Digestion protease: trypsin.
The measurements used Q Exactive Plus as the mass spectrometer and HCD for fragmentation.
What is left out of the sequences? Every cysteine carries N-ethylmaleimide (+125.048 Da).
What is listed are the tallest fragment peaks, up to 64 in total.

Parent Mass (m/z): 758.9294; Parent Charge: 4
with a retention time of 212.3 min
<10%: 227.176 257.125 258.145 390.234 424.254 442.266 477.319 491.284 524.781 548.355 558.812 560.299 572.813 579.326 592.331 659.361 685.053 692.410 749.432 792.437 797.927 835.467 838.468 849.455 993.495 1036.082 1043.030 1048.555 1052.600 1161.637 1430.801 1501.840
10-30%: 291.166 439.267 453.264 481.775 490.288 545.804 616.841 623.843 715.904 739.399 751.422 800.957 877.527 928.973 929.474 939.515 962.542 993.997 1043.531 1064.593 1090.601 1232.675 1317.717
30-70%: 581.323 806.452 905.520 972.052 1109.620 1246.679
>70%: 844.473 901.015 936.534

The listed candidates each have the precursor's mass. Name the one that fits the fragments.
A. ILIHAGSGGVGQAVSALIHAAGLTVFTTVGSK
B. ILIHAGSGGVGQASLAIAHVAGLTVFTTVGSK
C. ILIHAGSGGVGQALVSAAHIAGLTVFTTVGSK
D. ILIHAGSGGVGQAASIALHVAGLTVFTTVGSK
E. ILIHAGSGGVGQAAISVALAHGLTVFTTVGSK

E (ILIHAGSGGVGQAAISVALAHGLTVFTTVGSK).

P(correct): 0.99
Assignments:
b(2)	227.18
int(GQA)	257.13
int(SVA)	258.15
y(3)	291.17
y(4)	390.23
b(10)^2	453.26
b(4)	477.32
b(11)^2	481.78
y(5)	491.28
b(12)^2	545.80
b(5)	548.36
b(13)-17^2	572.81
b(13)^2	581.32
y(6)	592.33
b(14)^2	616.84
y(12)^2	623.84
y(13)^2	659.36
b(7)	692.41
y(14)^2	715.90
y(7)	739.40
b(8)	749.43
y(15)^2	751.42
y(16)-17^2	792.44
y(16)^2	800.96
b(9)	806.45
y(17)-18^2	835.47
y(8)	838.47
y(17)^2	844.47
a(10)	877.53
y(18)^2	901.02
b(10)	905.52
y(19)^2	936.53
y(9)	939.52
b(11)	962.54
y(20)^2	972.05
y(21)^2	1036.08
y(10)	1052.60
y(22)^2	1064.59
b(12)	1090.60
y(11)	1109.62
b(13)	1161.64
b(14)	1232.68
y(12)	1246.68
y(13)	1317.72
y(14)	1430.80
y(15)	1501.84